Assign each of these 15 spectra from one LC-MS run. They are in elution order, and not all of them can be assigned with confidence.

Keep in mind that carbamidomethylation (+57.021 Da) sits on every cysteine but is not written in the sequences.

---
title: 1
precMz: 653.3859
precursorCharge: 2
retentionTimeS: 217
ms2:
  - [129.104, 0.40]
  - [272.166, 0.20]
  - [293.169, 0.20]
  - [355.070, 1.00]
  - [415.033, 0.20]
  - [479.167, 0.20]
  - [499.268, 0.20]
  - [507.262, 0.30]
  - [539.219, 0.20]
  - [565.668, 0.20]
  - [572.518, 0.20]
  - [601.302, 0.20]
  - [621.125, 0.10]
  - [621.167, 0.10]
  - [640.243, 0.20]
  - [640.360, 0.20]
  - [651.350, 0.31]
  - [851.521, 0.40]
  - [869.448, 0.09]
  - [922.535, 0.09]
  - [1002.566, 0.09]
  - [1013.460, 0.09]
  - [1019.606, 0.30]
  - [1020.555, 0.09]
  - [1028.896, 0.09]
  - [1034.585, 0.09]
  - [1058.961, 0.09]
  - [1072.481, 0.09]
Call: SAKPAPKPEKPR, 90%
Chemical formula: C58H100N18O16
Monoisotopic mass: 1304.7565 Da
Precursor mass error: +0.6 ppm
Share of listed intensity explained: 16%
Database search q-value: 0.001
Annotated peaks:
- 851.521: y7
- 922.535: y8
- 1002.566: y9-NH3
- 1019.606: y9
- 1034.585: b10

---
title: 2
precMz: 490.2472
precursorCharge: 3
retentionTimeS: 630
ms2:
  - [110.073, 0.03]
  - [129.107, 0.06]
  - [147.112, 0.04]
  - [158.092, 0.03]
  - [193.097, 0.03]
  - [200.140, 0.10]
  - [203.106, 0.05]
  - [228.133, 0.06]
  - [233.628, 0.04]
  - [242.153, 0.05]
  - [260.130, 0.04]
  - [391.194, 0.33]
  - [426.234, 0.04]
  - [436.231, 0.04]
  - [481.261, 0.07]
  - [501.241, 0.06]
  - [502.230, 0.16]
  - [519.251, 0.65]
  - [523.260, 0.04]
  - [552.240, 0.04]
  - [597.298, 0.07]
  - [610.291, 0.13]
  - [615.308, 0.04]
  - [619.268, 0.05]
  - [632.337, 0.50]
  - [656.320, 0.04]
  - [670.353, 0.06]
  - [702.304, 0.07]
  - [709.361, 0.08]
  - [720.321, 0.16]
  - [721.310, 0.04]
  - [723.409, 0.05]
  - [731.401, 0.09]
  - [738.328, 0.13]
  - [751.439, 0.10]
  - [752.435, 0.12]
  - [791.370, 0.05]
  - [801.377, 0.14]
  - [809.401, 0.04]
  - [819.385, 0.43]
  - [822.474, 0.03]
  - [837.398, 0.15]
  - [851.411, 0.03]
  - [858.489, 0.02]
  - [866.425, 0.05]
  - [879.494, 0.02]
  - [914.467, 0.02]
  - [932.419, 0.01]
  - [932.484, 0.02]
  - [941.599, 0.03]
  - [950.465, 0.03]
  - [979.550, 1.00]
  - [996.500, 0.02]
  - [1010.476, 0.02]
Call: ETDKYTVLQSER, 90%
Chemical formula: C62H101N17O24
Monoisotopic mass: 1467.7205 Da
Precursor mass error: -0.5 ppm
Share of listed intensity explained: 52%
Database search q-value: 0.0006
Annotated peaks:
- 158.092: y1-NH3
- 203.106: a2
- 260.130: y4 2+
- 391.194: y3
- 501.241: y4-H2O
- 502.230: y4-NH3
- 519.251: y4
- 615.308: y5-NH3
- 619.268: b5-H2O
- 632.337: y5
- 670.353: y11 2+
- 720.321: b6-H2O
- 721.310: b6-NH3
- 731.401: y6
- 738.328: b6
- 809.401: a7
- 819.385: b7-H2O
- 837.398: b7
- 932.484: b8-H2O

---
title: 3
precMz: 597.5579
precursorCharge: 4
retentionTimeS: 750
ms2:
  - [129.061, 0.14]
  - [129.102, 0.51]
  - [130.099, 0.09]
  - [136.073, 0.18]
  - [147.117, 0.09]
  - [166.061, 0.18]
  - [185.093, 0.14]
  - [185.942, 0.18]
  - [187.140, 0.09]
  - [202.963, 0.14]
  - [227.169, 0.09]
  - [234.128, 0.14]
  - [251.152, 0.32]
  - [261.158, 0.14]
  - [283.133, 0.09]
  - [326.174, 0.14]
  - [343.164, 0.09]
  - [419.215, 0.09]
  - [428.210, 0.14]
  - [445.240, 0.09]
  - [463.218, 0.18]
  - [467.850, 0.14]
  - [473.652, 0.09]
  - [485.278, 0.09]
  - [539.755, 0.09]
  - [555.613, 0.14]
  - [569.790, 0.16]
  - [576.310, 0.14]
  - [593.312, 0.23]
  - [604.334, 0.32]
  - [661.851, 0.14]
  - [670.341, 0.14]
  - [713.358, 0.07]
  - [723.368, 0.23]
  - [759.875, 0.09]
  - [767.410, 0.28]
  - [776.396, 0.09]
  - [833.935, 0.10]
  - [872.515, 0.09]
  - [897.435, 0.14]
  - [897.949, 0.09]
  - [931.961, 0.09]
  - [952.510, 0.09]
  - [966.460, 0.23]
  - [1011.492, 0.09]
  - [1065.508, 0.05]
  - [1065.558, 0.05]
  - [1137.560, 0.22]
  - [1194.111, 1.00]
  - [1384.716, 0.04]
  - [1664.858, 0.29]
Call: LHETIEGGEVKPSDKYTELNK, 90%
Chemical formula: C104H167N27O37
Monoisotopic mass: 2386.2016 Da
Precursor mass error: +0.4 ppm
Share of listed intensity explained: 55%
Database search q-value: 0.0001
Annotated peaks:
- 129.102: y1-H2O
- 136.073: immonium Y
- 251.152: b2
- 261.158: y2
- 343.164: int GGEV
- 419.215: b8 2+
- 485.278: y4-H2O
- 555.613: y15 3+
- 576.310: b5-H2O
- 593.312: precursor-NH3 4+
- 604.334: y5
- 661.851: y11 2+
- 723.368: b6
- 897.435: y16 2+
- 966.460: b9
- 1065.508: b10
- 1137.560: y20 2+
- 1194.111: precursor 2+
- 1664.858: y15

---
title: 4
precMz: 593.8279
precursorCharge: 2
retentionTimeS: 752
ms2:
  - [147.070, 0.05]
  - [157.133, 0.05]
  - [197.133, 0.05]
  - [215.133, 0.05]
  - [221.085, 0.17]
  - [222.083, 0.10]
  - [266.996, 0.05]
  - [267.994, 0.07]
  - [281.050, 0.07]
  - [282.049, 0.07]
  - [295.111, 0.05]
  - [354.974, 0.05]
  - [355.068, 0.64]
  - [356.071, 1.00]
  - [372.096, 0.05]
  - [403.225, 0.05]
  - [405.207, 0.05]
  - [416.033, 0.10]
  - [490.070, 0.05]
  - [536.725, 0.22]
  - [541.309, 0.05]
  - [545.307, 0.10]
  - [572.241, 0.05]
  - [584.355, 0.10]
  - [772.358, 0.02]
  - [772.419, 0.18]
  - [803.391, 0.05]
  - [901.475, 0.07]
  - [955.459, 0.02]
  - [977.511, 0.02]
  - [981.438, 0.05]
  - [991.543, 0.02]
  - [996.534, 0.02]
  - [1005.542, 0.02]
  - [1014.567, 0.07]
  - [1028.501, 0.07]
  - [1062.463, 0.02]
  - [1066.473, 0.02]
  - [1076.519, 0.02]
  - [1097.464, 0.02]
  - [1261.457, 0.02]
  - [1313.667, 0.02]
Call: TAIENLAAQQK, 90%
Chemical formula: C50H87N15O18
Monoisotopic mass: 1185.6354 Da
Precursor mass error: +5.0 ppm
Share of listed intensity explained: 12%
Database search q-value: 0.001
Annotated peaks:
- 403.225: y3
- 545.307: y5
- 772.419: y7
- 901.475: y8
- 996.534: y9-H2O
- 1014.567: y9

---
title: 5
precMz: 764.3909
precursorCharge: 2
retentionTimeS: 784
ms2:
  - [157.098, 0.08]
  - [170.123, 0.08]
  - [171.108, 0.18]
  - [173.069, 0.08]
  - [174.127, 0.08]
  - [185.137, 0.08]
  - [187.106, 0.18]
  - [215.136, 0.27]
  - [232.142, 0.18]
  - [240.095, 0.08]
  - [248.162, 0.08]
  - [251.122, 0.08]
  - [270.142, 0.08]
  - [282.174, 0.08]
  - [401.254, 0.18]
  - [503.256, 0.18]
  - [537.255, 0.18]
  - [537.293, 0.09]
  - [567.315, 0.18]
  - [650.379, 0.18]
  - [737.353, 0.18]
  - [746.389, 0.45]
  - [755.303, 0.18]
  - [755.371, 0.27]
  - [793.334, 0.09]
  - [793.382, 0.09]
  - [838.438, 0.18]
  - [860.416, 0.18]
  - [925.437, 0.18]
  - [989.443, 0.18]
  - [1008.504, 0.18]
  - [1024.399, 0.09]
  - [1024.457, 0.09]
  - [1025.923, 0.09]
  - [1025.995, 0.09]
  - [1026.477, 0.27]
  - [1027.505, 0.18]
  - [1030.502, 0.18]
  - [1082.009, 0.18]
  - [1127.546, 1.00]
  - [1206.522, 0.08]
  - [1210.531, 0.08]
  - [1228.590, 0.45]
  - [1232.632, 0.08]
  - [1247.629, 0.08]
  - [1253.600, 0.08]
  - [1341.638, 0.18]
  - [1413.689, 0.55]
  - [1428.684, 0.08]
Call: VSITTTSTSISDTSK, 99%
Chemical formula: C62H110N16O28
Monoisotopic mass: 1526.7675 Da
Precursor mass error: -0.2 ppm
Share of listed intensity explained: 40%
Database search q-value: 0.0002
Annotated peaks:
- 187.106: b2
- 282.174: b3-H2O
- 537.255: y5
- 737.353: y7
- 755.371: precursor-H2O 2+
- 860.416: b9-H2O
- 925.437: y9
- 1008.504: y10-H2O
- 1026.477: y10
- 1127.546: y11
- 1228.590: y12
- 1341.638: y13
- 1428.684: y14

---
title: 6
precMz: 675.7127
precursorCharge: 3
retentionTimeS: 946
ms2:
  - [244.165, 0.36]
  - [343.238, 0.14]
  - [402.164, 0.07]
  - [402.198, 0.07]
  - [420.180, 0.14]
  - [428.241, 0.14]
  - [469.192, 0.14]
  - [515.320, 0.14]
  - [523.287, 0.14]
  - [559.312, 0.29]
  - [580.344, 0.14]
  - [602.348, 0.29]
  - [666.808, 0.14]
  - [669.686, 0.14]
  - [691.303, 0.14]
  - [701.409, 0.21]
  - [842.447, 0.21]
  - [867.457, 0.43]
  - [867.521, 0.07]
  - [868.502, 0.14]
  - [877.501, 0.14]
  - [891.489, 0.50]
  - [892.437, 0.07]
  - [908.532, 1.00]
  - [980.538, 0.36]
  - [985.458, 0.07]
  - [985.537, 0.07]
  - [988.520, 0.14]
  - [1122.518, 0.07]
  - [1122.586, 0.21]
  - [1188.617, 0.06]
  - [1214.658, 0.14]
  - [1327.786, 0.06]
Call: GLVRPTQDIHPIGPSNVPK, 90%
Chemical formula: C90H149N27O26
Monoisotopic mass: 2024.1167 Da
Precursor mass error: -0.2 ppm
Share of listed intensity explained: 52%
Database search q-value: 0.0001
Annotated peaks:
- 244.165: y2
- 343.238: y3
- 523.287: y10 2+
- 559.312: b10 2+
- 867.457: b8
- 891.489: b17 2+
- 908.532: y9
- 980.538: b9
- 1214.658: b11

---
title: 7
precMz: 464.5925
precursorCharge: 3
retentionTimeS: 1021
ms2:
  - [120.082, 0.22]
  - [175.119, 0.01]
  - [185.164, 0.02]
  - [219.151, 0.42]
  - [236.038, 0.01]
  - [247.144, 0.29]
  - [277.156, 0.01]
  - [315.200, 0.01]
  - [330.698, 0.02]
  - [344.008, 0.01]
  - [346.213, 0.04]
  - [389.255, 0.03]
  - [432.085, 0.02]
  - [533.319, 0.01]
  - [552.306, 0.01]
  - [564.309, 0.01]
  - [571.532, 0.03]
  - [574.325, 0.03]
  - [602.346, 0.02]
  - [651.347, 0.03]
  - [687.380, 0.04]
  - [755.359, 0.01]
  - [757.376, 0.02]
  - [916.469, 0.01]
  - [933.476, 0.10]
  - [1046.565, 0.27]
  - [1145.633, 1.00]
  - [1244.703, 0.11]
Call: FVVIASDRDLTR, 99%
Chemical formula: C61H102N18O19
Monoisotopic mass: 1390.7569 Da
Precursor mass error: -0.9 ppm
Share of listed intensity explained: 89%
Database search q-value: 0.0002
Annotated peaks:
- 120.082: immonium F
- 175.119: y1
- 219.151: a2
- 247.144: b2
- 330.698: y5 2+
- 346.213: b3
- 389.255: y3
- 564.309: y10-H2O 2+
- 933.476: y8
- 1046.565: y9
- 1145.633: y10
- 1244.703: y11

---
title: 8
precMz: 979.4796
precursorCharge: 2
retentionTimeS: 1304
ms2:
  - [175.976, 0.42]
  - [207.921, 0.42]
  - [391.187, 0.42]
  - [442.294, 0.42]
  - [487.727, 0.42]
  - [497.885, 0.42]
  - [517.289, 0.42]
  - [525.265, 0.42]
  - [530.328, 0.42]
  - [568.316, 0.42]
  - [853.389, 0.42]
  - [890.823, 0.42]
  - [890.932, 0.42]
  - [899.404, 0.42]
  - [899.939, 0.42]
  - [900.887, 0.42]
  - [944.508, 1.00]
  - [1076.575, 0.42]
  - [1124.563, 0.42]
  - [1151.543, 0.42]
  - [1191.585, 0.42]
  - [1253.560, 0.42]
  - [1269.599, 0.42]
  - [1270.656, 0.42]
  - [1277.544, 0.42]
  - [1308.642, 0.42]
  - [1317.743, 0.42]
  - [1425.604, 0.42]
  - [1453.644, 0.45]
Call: LINFGCGHDAAILANSER, 60%
Annotated peaks:
- 391.187: y3
- 899.404: b8
- 944.508: y9
- 1269.599: b12
- 1453.644: y14-NH3

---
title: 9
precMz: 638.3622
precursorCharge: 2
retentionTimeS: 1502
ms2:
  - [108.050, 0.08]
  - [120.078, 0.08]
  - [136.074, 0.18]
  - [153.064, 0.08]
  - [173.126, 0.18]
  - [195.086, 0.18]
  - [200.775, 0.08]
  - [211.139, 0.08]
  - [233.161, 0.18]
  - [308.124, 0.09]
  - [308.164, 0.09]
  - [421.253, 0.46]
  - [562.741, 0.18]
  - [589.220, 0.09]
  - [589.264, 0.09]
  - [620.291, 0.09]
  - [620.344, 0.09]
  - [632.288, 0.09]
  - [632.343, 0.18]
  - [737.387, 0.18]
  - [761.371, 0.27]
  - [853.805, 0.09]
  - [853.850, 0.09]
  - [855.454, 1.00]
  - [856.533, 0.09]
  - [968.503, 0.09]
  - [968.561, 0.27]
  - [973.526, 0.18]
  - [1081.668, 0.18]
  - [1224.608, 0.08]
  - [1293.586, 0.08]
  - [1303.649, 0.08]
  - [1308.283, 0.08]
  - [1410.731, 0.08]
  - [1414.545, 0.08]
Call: HGLIPNLLDAGR, 90%
Chemical formula: C56H94N18O16
Monoisotopic mass: 1274.7095 Da
Precursor mass error: +0.3 ppm
Share of listed intensity explained: 43%
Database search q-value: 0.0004
Annotated peaks:
- 195.086: b2
- 308.164: b6-NH3 2+
- 421.253: b4
- 632.343: b6
- 855.454: y8
- 968.561: y9
- 973.526: b9

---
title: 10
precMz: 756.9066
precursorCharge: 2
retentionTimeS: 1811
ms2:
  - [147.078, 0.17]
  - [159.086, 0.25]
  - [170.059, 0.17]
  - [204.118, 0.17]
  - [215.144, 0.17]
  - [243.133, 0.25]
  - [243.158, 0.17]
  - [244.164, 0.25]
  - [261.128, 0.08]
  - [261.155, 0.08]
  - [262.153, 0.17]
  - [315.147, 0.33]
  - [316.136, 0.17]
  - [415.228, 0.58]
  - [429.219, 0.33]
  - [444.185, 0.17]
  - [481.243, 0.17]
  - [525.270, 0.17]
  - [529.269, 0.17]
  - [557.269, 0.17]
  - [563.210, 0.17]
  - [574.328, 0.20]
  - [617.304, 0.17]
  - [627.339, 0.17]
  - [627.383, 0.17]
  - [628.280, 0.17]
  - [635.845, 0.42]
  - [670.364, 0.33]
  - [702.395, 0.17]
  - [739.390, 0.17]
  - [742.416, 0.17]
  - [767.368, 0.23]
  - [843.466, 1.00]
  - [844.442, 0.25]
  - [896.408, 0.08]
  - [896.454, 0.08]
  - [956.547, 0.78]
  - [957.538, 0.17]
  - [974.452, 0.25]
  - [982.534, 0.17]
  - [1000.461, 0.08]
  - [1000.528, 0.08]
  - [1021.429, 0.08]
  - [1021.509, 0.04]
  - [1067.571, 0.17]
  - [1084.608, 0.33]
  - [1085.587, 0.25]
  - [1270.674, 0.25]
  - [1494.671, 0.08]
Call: LEWQLTDIVGNPK, 99%
Chemical formula: C69H109N17O21
Monoisotopic mass: 1511.7984 Da
Precursor mass error: +0.2 ppm
Share of listed intensity explained: 53%
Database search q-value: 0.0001
Annotated peaks:
- 243.133: b2
- 244.164: y2
- 315.147: int WQ
- 415.228: y4
- 429.219: b3
- 557.269: b4
- 627.339: y11-NH3 2+
- 627.383: y6
- 635.845: y11 2+
- 670.364: b5
- 742.416: y7
- 843.466: y8
- 956.547: y9
- 1067.571: y10-NH3
- 1084.608: y10
- 1270.674: y11

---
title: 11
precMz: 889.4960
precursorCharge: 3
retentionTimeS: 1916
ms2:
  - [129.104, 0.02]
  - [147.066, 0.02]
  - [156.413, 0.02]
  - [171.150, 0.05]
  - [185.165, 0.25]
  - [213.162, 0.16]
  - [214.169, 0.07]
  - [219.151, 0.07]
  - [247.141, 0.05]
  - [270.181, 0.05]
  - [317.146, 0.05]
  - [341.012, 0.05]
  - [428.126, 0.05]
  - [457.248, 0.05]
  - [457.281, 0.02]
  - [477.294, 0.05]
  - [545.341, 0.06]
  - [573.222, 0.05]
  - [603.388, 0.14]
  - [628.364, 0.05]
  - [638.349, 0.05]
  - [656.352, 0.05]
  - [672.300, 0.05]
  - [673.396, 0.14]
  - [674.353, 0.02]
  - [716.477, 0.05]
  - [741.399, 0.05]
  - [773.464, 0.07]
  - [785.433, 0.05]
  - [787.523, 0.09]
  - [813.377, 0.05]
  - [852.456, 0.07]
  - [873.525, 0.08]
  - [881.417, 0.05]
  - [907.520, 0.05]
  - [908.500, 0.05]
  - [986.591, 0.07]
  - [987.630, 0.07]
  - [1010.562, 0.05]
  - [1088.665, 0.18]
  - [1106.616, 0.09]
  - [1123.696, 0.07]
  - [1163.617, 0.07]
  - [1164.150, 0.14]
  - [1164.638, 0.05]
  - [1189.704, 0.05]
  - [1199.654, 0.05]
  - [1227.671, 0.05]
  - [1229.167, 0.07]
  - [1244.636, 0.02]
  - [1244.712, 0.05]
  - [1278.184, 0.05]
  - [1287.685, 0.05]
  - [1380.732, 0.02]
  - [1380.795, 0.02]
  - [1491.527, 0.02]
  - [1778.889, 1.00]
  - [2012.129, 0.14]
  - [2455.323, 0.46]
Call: IVGADTVVVRLPSDEELTVQLASVR, 90%
Chemical formula: C116H200N32O39
Monoisotopic mass: 2665.4650 Da
Precursor mass error: +0.4 ppm
Share of listed intensity explained: 22%
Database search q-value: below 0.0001
Annotated peaks:
- 185.165: a2
- 213.162: b2
- 270.181: b3
- 545.341: y5
- 628.364: a7
- 638.349: b7-H2O
- 656.352: b7
- 673.396: y6
- 873.525: y8
- 986.591: y9
- 1123.696: b11
- 1163.617: y21 2+
- 1227.671: y23 2+

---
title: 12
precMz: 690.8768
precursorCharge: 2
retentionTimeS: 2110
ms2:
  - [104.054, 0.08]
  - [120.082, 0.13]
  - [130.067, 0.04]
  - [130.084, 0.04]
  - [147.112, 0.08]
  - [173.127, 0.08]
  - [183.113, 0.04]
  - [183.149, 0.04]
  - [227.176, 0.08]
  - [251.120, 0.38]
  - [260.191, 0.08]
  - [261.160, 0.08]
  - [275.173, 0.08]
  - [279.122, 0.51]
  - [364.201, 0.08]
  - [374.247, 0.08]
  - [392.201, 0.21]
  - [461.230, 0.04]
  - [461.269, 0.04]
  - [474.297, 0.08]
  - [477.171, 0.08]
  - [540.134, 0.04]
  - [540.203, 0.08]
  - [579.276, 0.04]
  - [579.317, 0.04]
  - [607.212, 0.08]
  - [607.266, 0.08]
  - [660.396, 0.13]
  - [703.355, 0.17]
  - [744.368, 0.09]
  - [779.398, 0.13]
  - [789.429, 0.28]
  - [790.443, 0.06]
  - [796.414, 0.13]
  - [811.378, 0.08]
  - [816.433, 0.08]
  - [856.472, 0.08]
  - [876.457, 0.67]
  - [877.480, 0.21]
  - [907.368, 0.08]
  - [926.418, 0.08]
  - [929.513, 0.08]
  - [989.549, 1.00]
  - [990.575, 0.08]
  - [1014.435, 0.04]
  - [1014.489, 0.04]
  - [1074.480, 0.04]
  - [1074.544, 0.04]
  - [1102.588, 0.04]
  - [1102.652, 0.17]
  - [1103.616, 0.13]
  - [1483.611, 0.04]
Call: MFILSEVSDIVK, 99%
Chemical formula: C63H105N13O19S
Monoisotopic mass: 1379.7370 Da
Precursor mass error: +1.5 ppm
Share of listed intensity explained: 54%
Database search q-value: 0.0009
Annotated peaks:
- 104.054: immonium M
- 120.082: immonium F
- 130.084: y1-NH3
- 147.112: y1
- 227.176: int IL
- 251.120: a2
- 261.160: int FI
- 364.201: a3
- 392.201: b3
- 474.297: y4
- 660.396: y6
- 703.355: b6-H2O
- 789.429: y7
- 876.457: y8
- 989.549: y9
- 1102.652: y10

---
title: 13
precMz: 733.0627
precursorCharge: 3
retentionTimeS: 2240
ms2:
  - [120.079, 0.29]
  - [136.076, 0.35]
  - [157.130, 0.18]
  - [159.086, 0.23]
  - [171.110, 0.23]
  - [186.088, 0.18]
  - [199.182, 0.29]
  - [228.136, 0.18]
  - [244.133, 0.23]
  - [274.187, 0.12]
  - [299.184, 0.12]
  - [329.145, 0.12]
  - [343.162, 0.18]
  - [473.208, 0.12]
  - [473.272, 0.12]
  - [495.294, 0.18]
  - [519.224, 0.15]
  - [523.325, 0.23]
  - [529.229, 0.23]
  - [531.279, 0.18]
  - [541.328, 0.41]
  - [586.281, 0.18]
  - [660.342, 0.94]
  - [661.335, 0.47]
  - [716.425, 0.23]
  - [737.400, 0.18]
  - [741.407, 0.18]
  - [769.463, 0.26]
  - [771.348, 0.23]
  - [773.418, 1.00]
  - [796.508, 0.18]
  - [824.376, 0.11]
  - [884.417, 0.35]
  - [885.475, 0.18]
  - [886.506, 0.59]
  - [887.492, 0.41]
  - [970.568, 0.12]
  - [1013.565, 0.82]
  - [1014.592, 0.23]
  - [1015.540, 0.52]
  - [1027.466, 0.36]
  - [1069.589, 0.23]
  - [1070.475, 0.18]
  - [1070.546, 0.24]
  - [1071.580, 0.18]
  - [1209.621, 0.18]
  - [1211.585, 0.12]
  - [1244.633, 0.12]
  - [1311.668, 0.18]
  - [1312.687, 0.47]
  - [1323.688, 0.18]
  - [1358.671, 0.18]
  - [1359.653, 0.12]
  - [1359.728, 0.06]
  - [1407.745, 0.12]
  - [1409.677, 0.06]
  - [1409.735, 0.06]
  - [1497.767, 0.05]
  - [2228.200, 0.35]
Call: VQTVIGQLDDLELIEEQVR, 99%
Chemical formula: C95H161N25O34
Monoisotopic mass: 2196.1638 Da
Precursor mass error: +1.1 ppm
Share of listed intensity explained: 32%
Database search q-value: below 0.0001
Annotated peaks:
- 228.136: b2
- 274.187: y2
- 523.325: b5-H2O
- 531.279: y4
- 541.328: b5
- 660.342: y5
- 773.418: y6
- 885.475: y15 2+
- 886.506: y7
- 1015.540: y8
- 1311.668: b12
- 1358.671: y11
- 1407.745: b13-NH3

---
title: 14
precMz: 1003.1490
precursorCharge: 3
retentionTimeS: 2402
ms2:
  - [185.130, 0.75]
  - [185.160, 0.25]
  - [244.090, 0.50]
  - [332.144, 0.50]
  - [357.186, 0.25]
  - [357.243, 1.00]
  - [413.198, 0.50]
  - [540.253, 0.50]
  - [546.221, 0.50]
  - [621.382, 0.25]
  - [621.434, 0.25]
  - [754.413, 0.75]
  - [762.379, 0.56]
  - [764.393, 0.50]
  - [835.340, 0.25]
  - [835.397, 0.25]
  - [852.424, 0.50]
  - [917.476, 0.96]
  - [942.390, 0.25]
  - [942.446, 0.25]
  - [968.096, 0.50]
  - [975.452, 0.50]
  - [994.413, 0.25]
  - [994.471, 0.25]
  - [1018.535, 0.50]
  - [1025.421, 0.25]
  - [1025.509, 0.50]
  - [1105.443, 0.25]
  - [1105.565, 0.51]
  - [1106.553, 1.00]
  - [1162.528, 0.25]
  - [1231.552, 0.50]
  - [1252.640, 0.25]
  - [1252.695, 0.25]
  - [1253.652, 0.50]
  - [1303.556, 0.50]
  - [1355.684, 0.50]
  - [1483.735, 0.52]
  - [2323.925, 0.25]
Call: ALSYFAQALCNANTETFSTYSYFPLK, 90%
Chemical formula: C139H199N31O42S
Monoisotopic mass: 3006.4110 Da
Precursor mass error: +4.7 ppm
Share of listed intensity explained: 34%
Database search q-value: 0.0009
Annotated peaks:
- 185.130: b2
- 332.144: int TET
- 357.243: y3
- 754.413: y6
- 835.397: b8-NH3
- 852.424: b8
- 917.476: y7
- 1018.535: y8
- 1105.565: y9
- 1252.640: y10

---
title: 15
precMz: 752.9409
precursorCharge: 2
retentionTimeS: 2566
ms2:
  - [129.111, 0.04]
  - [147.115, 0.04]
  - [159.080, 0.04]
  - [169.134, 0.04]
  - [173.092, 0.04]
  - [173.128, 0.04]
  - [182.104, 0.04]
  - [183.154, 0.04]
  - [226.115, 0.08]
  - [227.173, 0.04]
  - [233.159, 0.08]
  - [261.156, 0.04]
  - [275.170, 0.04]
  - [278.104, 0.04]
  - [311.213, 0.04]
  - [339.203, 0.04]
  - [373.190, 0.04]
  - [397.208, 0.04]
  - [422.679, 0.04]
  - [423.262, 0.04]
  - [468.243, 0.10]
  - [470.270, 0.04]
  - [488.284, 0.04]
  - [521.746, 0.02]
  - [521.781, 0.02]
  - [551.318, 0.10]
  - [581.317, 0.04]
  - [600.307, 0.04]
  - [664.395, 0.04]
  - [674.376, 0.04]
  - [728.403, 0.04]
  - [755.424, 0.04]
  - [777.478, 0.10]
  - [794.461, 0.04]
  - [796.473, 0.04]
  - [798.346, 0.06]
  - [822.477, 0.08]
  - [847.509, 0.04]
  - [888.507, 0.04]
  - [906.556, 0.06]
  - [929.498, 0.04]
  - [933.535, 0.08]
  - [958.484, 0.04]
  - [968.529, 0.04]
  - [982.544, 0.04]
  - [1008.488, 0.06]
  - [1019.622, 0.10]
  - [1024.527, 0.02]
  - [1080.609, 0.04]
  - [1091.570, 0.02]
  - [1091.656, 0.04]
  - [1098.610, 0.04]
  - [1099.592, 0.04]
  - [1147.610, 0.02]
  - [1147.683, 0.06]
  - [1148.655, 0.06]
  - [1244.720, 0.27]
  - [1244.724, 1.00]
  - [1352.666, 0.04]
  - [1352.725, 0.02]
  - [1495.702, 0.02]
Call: FLPGALELLQYLK, 99%
Chemical formula: C74H117N15O18
Monoisotopic mass: 1503.8701 Da
Precursor mass error: -1.9 ppm
Share of listed intensity explained: 43%
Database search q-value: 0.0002
Annotated peaks:
- 147.115: y1
- 261.156: b2
- 339.203: int LPGA
- 423.262: y3
- 468.243: int PGALE
- 551.318: y4
- 664.395: y5
- 728.403: b7
- 777.478: y6
- 888.507: y7-H2O
- 1019.622: y8
- 1147.683: y10
- 1244.724: y11

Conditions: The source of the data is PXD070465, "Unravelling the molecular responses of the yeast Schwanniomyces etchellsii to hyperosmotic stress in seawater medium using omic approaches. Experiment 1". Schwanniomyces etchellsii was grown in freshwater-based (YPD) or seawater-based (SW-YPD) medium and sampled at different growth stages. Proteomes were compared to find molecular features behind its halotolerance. Sample details: organism: Schwanniomyces etchellsii; strain: CECT 11406; material: yeast cells. Digestion of the proteins employed trypsin. The peptides were measured on TripleTOF 6600+.